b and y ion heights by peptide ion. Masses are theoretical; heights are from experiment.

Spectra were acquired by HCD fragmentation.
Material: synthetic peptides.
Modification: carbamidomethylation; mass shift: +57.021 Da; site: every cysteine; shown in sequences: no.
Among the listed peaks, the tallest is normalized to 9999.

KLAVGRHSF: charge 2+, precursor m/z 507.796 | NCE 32
(166.086,372) (y1+)
(242.186,654) (b2+)
(253.118,208) (y2+)
(313.223,335) (b3+)
(381.740,272) (b7++)
(387.206,539) (y7++)
(390.177,331) (y3+)
(425.256,230) (b8++)
(443.748,391) (y8++)
(603.300,2081) (y5+)
(625.414,285) (b6+)
(702.368,2394) (y6+)
(773.405,9999) (y7+)
(886.489,5395) (y8+)

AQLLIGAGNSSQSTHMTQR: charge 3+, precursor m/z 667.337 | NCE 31
(175.119,1191) (y1+)
(200.103,9999) (b2+)
(303.178,632) (y2+)
(313.187,7753) (b3+)
(404.225,1997) (y3+)
(426.271,2529) (b4+)
(535.266,1850) (y4+)
(538.251,787) (y9++)
(539.355,262) (b5+)
(581.767,861) (y10++)
(638.789,489) (y11++)
(672.325,2120) (y5+)
(702.818,1766) (y13++)
(731.329,9516) (y14++)
(773.372,1194) (y6+)
(787.871,6147) (y15++)
(844.413,2239) (y16++)
(860.404,2771) (y7+)
(900.955,1522) (y17++)
(988.463,1512) (y8+)
(1075.495,1717) (y9+)
(1162.527,1201) (y10+)
(1276.570,187) (y11+)
(1333.591,688) (y12+)
(1404.628,189) (y13+)
(1461.650,677) (y14+)

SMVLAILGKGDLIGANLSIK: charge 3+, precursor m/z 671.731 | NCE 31
(147.113,1326) (y1+)
(219.080,6874) (b2+)
(260.197,798) (y2+)
(318.148,5151) (b3+)
(347.229,1058) (y3+)
(408.253,689) (y8++)
(431.232,1307) (b4+)
(460.313,590) (y4+)
(502.269,2075) (b5+)
(543.305,392) (b11++)
(574.356,704) (y5+)
(614.867,958) (y12++)
(615.353,1535) (b6+)
(643.377,4614) (y13++)
(645.393,977) (y6+)
(699.919,3530) (y14++)
(702.414,9999) (y7+)
(728.438,466) (b7+)
(756.461,3469) (y15++)
(777.440,649) (b16++)
(791.980,6840) (y16++)
(815.499,2590) (y8+)
(848.522,6093) (y17++)
(898.056,3491) (y18++)
(928.583,633) (y9+)
(1043.609,361) (y10+)
(1085.602,1843) (b11+)
(1100.631,1898) (y11+)
(1198.686,1848) (b12+)
(1285.747,978) (y13+)
(1398.832,238) (y14+)

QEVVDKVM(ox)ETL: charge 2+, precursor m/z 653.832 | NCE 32
(132.102,4450) (y1+)
(233.150,7421) (y2+)
(258.108,9999) (b2+)
(357.177,4868) (b3+)
(362.192,950) (y3+)
(509.228,1695) (y4+)
(525.281,1064) (y9++)
(588.284,2296) (b10++)
(608.296,938) (y5+)
(736.391,3230) (y6+)
(798.436,440) (b7+)
(851.418,9901) (y7+)
(945.471,657) (b8+)
(950.486,9296) (y8+)
(1049.555,8715) (y9+)
(1178.597,1020) (y10+)

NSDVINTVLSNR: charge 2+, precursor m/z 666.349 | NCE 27
(175.119,266) (y1+)
(202.082,5112) (b2+)
(289.162,612) (y2+)
(317.109,5532) (b3+)
(376.194,2622) (y3+)
(416.178,5190) (b4+)
(458.764,161) (y8++)
(489.278,3298) (y4+)
(529.262,1136) (b5+)
(588.346,2217) (y5+)
(643.305,133) (b6+)
(689.394,2226) (y6+)
(744.352,301) (b7+)
(803.437,9564) (y7+)
(843.421,150) (b8+)
(916.521,9999) (y8+)
(956.505,88) (b9+)
(1015.589,2335) (y9+)
(1130.616,2558) (y10+)
(1217.648,191) (y11+)